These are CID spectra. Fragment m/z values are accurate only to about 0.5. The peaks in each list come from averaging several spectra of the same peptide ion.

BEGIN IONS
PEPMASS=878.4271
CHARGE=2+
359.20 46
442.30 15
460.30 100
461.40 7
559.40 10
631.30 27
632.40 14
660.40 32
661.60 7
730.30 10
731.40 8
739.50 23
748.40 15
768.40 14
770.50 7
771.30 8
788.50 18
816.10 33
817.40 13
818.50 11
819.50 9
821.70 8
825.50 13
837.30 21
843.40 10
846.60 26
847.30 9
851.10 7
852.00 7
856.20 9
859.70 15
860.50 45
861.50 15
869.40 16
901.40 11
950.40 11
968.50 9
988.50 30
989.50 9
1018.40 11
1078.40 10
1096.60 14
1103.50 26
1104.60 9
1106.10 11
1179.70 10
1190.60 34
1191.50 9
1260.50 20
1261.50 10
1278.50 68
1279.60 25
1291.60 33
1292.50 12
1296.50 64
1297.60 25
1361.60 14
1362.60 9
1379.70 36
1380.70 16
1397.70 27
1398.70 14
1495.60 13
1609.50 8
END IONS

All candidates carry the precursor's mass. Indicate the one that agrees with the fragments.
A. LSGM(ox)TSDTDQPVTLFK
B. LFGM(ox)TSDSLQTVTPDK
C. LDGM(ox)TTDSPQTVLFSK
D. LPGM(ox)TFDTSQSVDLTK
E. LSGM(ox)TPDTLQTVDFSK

Answer: B
The b and y ions that match come to 2 for A, 19 for B, 4 for C, 2 for D and 4 for E.

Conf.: 99%
Peaks accounted for: 359.20 y(3), 460.30 y(4), 559.40 y(5), 660.40 y(6), 788.50 y(7), 901.40 y(8), 988.50 y(9), 1103.50 y(10), 1190.60 y(11), 1291.60 y(12), 1495.60 y(14), 748.40 y(14)^2+, 768.40 b(7), 968.50 b(9), 1096.60 b(10), 1296.50 b(12), 1397.70 b(13), 770.50 y(7)-H2O, 771.30 y(7)-NH3, 837.30 b(8)-H2O, 950.40 b(9)-H2O, 1078.40 b(10)-H2O, 1379.70 b(13)-H2O, 442.30 y(4)-H2O or y(8)-H2O^2+, 869.40 p-H2O^2+, 461.40 y(4) M+1, 661.60 y(6) M+1, 989.50 y(9) M+1, 1104.60 y(10) M+1, 1191.50 y(11) M+1, 1292.50 y(12) M+1, 1297.60 b(12) M+1, 1380.70 b(13)-H2O M+1, 1398.70 b(13) M+1